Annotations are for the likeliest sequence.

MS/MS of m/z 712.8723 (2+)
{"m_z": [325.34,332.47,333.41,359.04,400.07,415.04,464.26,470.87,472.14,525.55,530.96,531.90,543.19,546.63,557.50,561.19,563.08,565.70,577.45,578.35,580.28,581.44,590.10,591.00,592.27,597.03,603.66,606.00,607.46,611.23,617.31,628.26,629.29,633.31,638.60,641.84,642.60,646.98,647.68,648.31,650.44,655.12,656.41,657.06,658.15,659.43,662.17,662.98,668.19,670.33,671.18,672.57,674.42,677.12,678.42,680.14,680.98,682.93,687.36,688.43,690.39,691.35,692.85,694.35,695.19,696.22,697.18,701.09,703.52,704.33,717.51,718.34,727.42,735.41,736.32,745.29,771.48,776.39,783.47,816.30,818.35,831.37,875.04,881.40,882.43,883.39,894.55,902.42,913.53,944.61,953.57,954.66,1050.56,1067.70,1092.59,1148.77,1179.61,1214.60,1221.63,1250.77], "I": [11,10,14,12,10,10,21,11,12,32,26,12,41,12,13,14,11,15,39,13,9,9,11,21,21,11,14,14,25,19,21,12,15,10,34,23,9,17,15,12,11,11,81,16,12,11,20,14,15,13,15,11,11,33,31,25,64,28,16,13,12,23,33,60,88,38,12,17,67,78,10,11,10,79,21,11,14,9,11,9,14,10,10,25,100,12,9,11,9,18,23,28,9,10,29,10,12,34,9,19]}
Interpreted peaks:
- y4, 464.26
- y5 +L, 577.45
- y6 +T, 678.42
- y7 +G, 735.41
- y8 +F, 882.43
- y9 +A, 953.57
- y11 +FN, 1214.60
- y12++ +P, 656.41
- b5, 543.19
- b6 +F, 690.39
- b11, 1179.61
- y7-NH3, 718.34
- y10-NH3, 1050.56
- b8-NH3, 831.37
- y5 13C, 578.35
- y7 13C, 736.32
- y8 13C, 883.39
Putative peptide: LPFNAFGTLAM(ox)AR, probability 99%
Molecular formula: C65H101N17O17S
Backbone bonds with an ion: 9 of 12
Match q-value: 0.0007
From protein: peptidylprolyl isomerase (KP509_32G007000, A0A8T2QSX5)
Residues: 388-400
Species: Ceratopteris richardii

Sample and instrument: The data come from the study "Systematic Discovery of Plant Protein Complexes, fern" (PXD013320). Taxonomy: Ceratopteris richardii. The digesting enzyme was trypsin. For these measurements the instrument was Orbitrap Fusion. Low-resolution MS/MS; allow 0.5 m/z on fragment masses.